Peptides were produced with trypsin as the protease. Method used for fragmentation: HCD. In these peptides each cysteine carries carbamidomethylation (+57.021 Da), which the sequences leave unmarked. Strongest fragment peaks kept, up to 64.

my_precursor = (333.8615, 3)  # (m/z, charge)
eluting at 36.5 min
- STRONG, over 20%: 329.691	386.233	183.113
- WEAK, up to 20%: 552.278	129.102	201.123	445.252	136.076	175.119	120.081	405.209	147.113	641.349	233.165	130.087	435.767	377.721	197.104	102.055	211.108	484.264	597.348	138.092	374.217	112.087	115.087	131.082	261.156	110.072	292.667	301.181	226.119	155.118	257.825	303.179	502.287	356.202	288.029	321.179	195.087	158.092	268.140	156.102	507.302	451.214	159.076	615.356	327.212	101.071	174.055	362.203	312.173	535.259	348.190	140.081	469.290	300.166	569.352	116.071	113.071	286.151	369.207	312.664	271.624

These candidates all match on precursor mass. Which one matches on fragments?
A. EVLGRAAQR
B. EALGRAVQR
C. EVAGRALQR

Answer: A

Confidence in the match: 99%
Fragment ions:
101.071  imm(Q)
102.055  a_1+
112.087  imm(R-NH3)
158.092  y_1-NH3+
175.119  y_1+
201.123  a_2+
211.108  b_2-H2O+
257.825  y_7+++
286.151  y_2-NH3+
292.667  y_5-NH3++
301.181  y_5++
303.179  y_2+
321.179  y_6-NH3++
327.212  internal LGR
329.691  y_6++
356.202  y_3-H2O+
374.217  y_3+
377.721  y_7-NH3++
386.233  y_7++
435.767  y_8++
445.252  y_4+
641.349  y_6-NH3+